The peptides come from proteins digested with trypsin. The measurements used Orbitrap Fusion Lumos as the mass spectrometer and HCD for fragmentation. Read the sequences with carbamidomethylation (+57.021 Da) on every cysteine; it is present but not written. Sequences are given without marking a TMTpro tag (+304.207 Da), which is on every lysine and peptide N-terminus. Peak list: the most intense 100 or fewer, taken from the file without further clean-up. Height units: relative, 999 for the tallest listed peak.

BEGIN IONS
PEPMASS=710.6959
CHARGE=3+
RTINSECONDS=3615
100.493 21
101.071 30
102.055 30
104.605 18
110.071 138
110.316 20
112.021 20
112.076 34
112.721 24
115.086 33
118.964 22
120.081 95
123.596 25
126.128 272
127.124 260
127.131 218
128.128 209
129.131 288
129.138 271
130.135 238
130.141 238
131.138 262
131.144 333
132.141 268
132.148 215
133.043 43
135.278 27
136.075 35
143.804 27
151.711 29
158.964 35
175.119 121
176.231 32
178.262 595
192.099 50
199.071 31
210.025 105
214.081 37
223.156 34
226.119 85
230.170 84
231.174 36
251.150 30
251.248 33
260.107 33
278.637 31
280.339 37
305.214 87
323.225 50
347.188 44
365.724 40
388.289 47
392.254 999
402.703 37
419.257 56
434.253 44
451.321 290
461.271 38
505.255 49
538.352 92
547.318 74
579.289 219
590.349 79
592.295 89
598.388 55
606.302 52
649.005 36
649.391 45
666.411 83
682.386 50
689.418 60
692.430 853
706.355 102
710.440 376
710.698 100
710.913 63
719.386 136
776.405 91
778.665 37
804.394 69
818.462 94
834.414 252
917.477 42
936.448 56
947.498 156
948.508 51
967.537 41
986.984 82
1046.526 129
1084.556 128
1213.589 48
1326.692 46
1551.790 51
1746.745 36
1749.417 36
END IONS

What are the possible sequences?
NCPQLEHLDLTGCLR, 99%

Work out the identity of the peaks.
y1 at 175.119 | y4 at 505.255 | y5 at 606.302 | y6 at 719.386 | y7 at 834.414 | y8 at 947.498 | y9 at 1084.556 | y10 at 1213.589 | y11 at 1326.692 | y13 at 1551.790 | y13++ at 776.405 | b1 at 419.257 | b2 at 579.289 | b4 at 804.394 | b5 at 917.477 | b6 at 1046.526 | b7++ at 592.295 | b9++ at 706.355 | prec+++ at 710.698 | imm. Q at 101.071 | imm. E at 102.055 | imm. H at 110.071 | imm. C(cam) at 133.043 | intact tag at 305.214 | reporter ion at 126.128 | reporter ion at 127.124 | reporter ion at 127.131 | reporter ion at 128.128 | reporter ion at 129.131 | reporter ion at 129.138 | reporter ion at 130.135 | reporter ion at 130.141 | reporter ion at 131.138 | reporter ion at 131.144 | reporter ion at 132.141 | reporter ion at 132.148 | y8 13C at 948.508

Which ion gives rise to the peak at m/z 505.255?
m/z 505.255 corresponds to y4, i.e. the last 4 residues (GCLR), charge 1+.

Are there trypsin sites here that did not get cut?
Missed cleavages: none.

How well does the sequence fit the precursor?
By calculation the m/z is 710.6967, which means an error of -1.1 ppm.